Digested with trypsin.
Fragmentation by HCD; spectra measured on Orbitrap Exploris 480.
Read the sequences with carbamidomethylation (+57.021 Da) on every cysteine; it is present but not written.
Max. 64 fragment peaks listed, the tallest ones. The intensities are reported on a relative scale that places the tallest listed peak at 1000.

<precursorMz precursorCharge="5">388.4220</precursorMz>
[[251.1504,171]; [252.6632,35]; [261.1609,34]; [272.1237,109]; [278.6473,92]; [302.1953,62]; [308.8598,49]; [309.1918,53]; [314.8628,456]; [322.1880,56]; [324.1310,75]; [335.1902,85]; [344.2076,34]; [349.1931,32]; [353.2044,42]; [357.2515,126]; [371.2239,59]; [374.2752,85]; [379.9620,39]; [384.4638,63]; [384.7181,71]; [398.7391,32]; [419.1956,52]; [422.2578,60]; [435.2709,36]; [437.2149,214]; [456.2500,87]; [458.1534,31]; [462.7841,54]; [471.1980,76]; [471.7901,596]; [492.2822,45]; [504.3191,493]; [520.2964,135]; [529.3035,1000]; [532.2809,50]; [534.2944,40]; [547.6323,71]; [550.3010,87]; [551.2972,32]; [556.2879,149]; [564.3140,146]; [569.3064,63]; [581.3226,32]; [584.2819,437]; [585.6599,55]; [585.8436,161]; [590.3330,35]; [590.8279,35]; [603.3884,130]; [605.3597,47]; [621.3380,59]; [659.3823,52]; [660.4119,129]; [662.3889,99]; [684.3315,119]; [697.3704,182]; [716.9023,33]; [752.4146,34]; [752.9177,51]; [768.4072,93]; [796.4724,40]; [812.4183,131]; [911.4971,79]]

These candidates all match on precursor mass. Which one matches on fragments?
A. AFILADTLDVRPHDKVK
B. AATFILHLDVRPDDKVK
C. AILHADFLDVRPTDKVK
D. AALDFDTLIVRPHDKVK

C, that is, AILHADFLDVRPTDKVK. b and y ions matched in the spectrum: 1 for A, 1 for B, 15 for C and 1 for D.

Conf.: very high
Marked peaks: y9++ at 529.3035; y8++ at 471.7901; y8+++ at 314.8628; internal LHAD at 437.2149; internal LH at 251.1504; y10++ at 585.8436; y9-H2O++ at 520.2964; y14-NH3++ at 812.4183; y3-NH3 at 357.2515; b7 at 768.4072; y3 at 374.2752; internal HADF at 471.1980; internal HAD at 324.1310; y14+++ at 547.6323; y7++ at 422.2578; b6 at 621.3380; internal LHA at 322.1880; y8-H2O++ at 462.7841; y11++ at 659.3823; y13++ iso1 at 752.9177; y9+++ at 353.2044; b4 at 435.2709; y6++ at 344.2076; internal FL at 261.1609; y13++ at 752.4146; y12++ at 716.9023